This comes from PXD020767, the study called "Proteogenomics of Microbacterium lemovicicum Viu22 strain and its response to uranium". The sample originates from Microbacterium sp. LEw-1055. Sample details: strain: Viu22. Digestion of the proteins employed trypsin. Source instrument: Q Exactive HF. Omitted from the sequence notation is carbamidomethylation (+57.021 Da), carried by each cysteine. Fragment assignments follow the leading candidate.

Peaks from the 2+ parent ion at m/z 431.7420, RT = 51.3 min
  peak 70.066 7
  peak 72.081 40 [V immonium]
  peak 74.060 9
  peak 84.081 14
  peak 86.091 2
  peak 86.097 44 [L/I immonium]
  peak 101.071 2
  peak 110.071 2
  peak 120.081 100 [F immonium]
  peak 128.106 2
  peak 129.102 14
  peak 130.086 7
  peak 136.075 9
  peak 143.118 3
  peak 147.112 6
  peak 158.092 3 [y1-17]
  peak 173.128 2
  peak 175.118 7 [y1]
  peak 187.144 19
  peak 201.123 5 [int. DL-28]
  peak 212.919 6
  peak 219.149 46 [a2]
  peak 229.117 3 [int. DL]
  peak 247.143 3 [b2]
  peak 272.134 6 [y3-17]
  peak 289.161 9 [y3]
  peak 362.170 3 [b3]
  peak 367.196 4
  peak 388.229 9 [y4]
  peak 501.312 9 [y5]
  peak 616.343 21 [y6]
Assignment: FVDLVGGR (0.98)
Modified residues: none
Formula: C39H63N11O11
Calculated monoisotopic mass: 861.4709 Da
Precursor error: -1.6 ppm
Intensity explained: 74%